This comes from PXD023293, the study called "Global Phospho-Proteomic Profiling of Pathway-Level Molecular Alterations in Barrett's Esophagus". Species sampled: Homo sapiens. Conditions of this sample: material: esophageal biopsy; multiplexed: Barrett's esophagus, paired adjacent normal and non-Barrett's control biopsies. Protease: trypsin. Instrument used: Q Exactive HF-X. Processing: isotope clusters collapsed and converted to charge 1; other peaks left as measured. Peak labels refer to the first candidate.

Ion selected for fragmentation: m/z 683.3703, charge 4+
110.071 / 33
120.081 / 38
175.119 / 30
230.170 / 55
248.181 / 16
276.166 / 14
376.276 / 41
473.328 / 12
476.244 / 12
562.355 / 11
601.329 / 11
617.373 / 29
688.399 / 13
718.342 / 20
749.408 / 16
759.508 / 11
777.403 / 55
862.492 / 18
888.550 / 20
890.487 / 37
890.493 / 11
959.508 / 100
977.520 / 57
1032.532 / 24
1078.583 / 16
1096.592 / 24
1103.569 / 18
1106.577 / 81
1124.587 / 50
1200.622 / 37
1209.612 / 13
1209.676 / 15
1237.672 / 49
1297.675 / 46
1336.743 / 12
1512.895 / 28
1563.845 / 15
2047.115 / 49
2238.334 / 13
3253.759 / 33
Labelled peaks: {"imm. H": 110.071, "imm. F": 120.081, "y1": 175.119, "whole tag": 230.170, "b3": 617.373, "y6": 688.399, "a4": 749.408, "b4": 777.403, "a5": 862.492, "b5": 890.487, "b6-H2O": 959.508, "b6": 977.520, "y10": 1032.532, "a7": 1096.592, "y11": 1103.569, "b7-H2O": 1106.577, "b7": 1124.587, "y12": 1200.622, "a8": 1209.676, "b8": 1237.672, "y13": 1297.675, "b9": 1336.743}
Best match: [+229.1629]-HLHC[+57.0215]ISFLVPPPAGGTEEVATIR
Estimated confidence: confident, 99%
Mods: a TMT 6/10/11-plex tag on the N-terminus and carbamidomethylation on C4 | Theoretical neutral mass: 2729.4526 Da | Cleavages seen: 13 of 22 | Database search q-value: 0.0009 | Organism: Homo sapiens | Observed mass: 2729.452 Da | Stretches of unproven order: H1-H3, G14-E17, E18-I22